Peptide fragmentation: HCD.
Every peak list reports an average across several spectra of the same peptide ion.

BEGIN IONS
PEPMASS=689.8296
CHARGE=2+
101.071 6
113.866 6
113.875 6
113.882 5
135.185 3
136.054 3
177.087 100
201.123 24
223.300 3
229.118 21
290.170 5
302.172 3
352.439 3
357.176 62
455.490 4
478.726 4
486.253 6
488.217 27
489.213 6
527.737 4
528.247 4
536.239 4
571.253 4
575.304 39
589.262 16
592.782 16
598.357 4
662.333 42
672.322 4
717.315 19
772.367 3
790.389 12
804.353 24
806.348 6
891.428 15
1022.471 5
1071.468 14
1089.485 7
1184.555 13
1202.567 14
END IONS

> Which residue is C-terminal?
A, that is, alanine.

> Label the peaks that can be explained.
101.07 is Q immonium, 177.09 is y2, 201.12 is a2, 229.12 is b2, 290.17 is y3, 302.17 is int(STL), 357.18 is b3, 486.25 is int(PSTLS), 488.22 is b4, 489.21 is int(QMTQ), 571.25 is b5-H2O, 575.30 is y6, 589.26 is b5, 662.33 is y7, 717.32 is b6, 790.39 is y8, 804.35 is b7, 1022.47 is y10, 1071.47 is b10-H2O, 1089.49 is b10, 1184.56 is b11-H2O, 1202.57 is b11

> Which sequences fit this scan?
DIQMTQSPSTLSA (99%)

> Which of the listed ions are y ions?
y2, y3, y6, y7, y8 and y10.